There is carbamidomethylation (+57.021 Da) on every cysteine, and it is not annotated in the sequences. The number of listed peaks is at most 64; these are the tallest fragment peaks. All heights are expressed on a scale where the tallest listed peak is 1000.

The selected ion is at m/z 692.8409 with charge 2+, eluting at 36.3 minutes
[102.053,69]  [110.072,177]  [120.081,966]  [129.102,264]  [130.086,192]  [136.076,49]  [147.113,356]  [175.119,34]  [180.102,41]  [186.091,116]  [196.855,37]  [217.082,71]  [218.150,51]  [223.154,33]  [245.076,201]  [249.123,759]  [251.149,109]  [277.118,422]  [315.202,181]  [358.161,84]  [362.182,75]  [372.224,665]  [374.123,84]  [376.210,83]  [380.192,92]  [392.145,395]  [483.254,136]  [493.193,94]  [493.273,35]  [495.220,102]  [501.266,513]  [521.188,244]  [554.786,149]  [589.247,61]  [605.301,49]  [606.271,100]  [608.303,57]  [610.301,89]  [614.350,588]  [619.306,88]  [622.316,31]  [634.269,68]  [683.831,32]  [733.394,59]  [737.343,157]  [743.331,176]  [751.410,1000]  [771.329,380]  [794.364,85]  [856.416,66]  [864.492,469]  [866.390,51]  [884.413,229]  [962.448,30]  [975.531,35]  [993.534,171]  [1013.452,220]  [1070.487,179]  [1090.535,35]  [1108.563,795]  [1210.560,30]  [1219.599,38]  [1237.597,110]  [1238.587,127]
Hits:
1. FEDELHIEGPAK, probability 0.99
Elemental formula: C62H93N15O21
Bonds covered: 11 of 11
Protein match: Methyltransferase (SMACR_07006, A0A8S8ZRQ7)
Position in protein: 171-182
Protein's organism: Sordaria macrospora
Order not shown by the fragments: none
Interpreted peaks: 751.41 [y7] | 120.08 [imm F] | 1108.56 [y10] | 249.12 [a2] | 372.22 [y4] | 614.35 [y6] | 501.27 [y5] | 864.49 [y8] | 277.12 [b2] | 392.15 [b3] | 771.33 [b6] | 147.11 [y1] | 129.10 [y1-H2O] | 521.19 [b4] | 884.41 [b7] | 1013.45 [b8] | 245.08 [int ED] | 130.09 [y1-NH3] | 315.20 [y3] | 1070.49 [b9] | 110.07 [imm H] | 743.33 [a6] | 993.53 [y9] | 554.79 [y10²⁺] | 483.25 [y5-H2O] | 1237.60 [y11] | 251.15 [int LH] | 495.22 [int DELH] | 493.19 [a4] | 380.19 [int ELH] | 610.30 [y11-H2O²⁺] | 619.31 [y11²⁺] | 358.16 [int DEL] | 376.21 [y7²⁺] | 362.18 [int ELH-H2O] | 217.08 [int ED-CO] | 634.27 [b5] | 856.42 [a7] | 733.39 [y7-H2O] | 218.15 [y2] | 1219.60 [y11-H2O] | 975.53 [y9-H2O] | 493.27 [int ELHI] | 223.15 [int LH-CO] | 683.83 [parent-H2O²⁺]

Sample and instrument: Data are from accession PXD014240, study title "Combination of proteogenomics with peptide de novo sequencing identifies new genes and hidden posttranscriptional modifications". Sample from Sordaria macrospora. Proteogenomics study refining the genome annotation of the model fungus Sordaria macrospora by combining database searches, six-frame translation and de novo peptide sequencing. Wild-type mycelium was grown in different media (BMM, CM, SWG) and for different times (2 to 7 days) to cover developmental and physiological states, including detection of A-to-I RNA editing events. Conditions of this sample: strain: R19027 (wild type); genotype: wild type; genome: PRJNA391581; material: mycelium; time: 7 days; medium: BMM liquid medium; method: trypsin digestion, pH 8. Enzyme used for proteolysis: trypsin.